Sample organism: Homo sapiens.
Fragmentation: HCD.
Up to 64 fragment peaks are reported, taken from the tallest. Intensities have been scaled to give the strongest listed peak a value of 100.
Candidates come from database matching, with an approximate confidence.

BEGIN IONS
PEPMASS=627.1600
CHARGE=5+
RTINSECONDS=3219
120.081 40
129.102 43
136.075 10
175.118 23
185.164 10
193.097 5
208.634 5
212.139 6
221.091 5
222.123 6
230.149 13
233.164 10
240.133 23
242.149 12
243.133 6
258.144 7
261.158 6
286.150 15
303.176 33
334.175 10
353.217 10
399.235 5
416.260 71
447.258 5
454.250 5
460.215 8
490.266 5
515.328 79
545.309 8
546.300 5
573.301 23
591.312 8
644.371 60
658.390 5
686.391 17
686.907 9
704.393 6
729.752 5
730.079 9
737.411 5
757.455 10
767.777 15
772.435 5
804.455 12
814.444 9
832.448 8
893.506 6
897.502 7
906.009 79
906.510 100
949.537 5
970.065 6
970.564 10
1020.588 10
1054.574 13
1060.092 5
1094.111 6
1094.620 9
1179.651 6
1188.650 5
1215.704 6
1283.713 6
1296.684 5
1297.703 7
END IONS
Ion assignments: y1 175.118; y2 303.176; y3 416.260; y3++ 208.634; y4 515.328; y5 644.371; y6 757.455; y10 1215.704; y15++ 906.009; y16++ 970.065; y17++ 1020.588; y18++ 1094.111; y18+++ 729.752; b2 258.144; b5 591.312; b6 704.393; b7 832.448; y2-NH3 286.150; y3-NH3 399.235; y15-NH3++ 897.502; b2-H2O 240.133; b4-H2O 460.215; b5-H2O 573.301; b6-H2O 686.391; b7-H2O 814.444; b20-NH3++ 1179.651; a2 230.149; a7 804.455; GY-CO internal 193.097; GY internal 221.091; IF-CO internal 233.164; LQ internal 242.149; LE internal 243.133; IF internal 261.158; GYL internal 334.175; GYLL internal 447.258; QIFT internal 490.266; immonium F 120.081; immonium Y 136.075; y18+++ isotope 730.079; y15++ isotope 906.510; y16++ isotope 970.564; y18++ isotope 1094.620
Best match: EKGYLLQIFTKPVQDRPTLFLEVIQR
Posterior probability: 90%
PTMs: none; Formula: C146H235N37O39; Monoisotopic mass: 3130.7543 Da; Protein's organism: Homo sapiens; Observed mass: 3130.764 Da